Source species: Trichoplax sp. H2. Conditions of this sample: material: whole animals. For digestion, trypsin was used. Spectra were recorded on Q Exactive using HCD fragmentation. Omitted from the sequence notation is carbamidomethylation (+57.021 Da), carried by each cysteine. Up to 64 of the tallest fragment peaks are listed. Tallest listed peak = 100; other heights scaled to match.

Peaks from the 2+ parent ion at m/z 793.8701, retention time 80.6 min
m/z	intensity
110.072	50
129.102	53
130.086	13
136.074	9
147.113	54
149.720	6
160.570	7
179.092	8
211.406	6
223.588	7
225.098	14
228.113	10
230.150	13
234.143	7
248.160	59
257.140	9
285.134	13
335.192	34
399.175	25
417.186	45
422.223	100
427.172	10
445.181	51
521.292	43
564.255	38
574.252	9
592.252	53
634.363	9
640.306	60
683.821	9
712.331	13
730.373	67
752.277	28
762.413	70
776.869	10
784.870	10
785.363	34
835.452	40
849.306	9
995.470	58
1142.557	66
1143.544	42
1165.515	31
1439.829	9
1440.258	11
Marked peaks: 110.07 = immonium H; 129.10 = y1-H2O; 130.09 = y1-NH3; 136.07 = immonium Y; 147.11 = y1; 225.10 = int(SH); 230.15 = y2-H2O; 248.16 = y2; 257.14 = int(HF-CO); 285.13 = int(HF); 335.19 = y3; 417.19 = a4; 422.22 = y4; 427.17 = b4-H2O; 445.18 = b4; 521.29 = y5; 564.26 = a5; 592.25 = b5; 640.31 = y12^2; 683.82 = y13^2; 712.33 = y14^2; 752.28 = b6; 784.87 = prec-H2O^2; 785.36 = prec-NH3^2; 835.45 = y9; 995.47 = y10; 1142.56 = y11; 1165.52 = b11
Top hit: YGSHFCGGSIVSSTK - very high
Modifications: only the fixed ones | Formula: C68H103N19O23S | Error: +3.9 ppm | Intensity explained: 76% | Bonds covered: 11 of 14 | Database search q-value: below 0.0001 | Source protein: Peptidase S1 domain-containing protein (TRIADDRAFT_63128, B3S5K1) | Location: 59-73 | Precursor neutral mass: 1585.726 Da